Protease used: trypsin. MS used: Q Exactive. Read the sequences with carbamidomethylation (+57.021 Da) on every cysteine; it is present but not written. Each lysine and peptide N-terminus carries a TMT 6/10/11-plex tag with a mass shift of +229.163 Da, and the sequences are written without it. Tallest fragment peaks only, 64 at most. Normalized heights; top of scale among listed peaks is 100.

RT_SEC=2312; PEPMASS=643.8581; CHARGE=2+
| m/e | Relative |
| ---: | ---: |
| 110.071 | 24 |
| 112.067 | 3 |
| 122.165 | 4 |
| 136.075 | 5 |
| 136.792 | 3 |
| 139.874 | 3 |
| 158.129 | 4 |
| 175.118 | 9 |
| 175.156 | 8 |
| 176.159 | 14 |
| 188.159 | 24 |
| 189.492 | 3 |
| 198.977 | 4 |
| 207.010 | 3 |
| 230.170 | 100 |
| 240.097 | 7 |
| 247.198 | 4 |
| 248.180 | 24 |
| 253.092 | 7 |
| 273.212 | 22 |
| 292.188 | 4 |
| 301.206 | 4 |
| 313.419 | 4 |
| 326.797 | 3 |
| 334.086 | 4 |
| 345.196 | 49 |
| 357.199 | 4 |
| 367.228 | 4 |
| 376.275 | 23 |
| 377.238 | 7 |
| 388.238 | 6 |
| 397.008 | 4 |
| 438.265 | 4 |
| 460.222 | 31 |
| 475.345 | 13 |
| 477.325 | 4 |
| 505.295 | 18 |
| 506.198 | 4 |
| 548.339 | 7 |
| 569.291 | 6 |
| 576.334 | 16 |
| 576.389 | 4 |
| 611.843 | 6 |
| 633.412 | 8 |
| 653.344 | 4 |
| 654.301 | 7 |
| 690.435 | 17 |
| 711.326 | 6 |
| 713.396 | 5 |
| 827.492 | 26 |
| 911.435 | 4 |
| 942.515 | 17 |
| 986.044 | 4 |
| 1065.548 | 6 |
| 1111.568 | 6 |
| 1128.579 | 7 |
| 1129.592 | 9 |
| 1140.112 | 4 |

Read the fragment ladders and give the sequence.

The precursor at m/z 643.8581, charge 2+, has a neutral mass of 1285.702 Da.

We read the y series from the C-terminus, starting from water plus a proton (19.018):
y1 376.275: +357.257 = K(+229.16)
y2 475.345: +99.070 = V
y3 576.389: +101.044 = T
y4 633.412: +57.023 = G
y5 690.435: +57.023 = G
y6 827.492: +137.057 = H
y7 942.515: +115.023 = D
From the final y ion to the whole peptide (MH+): 344.19 = maybe D, after taking off the terminal +229.16

For the b series, read from the N-terminus and start from a proton (1.007):
b1 345.196: +344.189 = maybe D, after taking off the terminal +229.16
b2 460.222: +115.026 = D
b4 654.301: +194.079 = a gap (could be G + H, in either order)
b5 711.326: +57.025 = G
b7 911.435: +200.109 = a gap (could be L/I + S, or T + V, in either order)
Step from the last b ion to MH+ less water: 357.26 = K(+229.16)

Sequence with mass gaps: <gap 344.189>DHGGTVK.

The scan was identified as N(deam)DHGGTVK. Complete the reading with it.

344.189 = (tmt)-N(deam) (calculated 344.190)
The whole peptide comes to 1285.703 Da, against 1285.702 measured.

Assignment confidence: very strong, 99%
Annotation: 230.170 = cleaved tag; 345.196 = b1; 460.222 = b2; 827.492 = y6; 110.071 = H immonium; 376.275 = y1; 942.515 = y7; 690.435 = y5; 475.345 = y2; 633.412 = y4; 654.301 = b4; 569.291 = a3; 711.326 = b5; 911.435 = b7; 576.389 = y3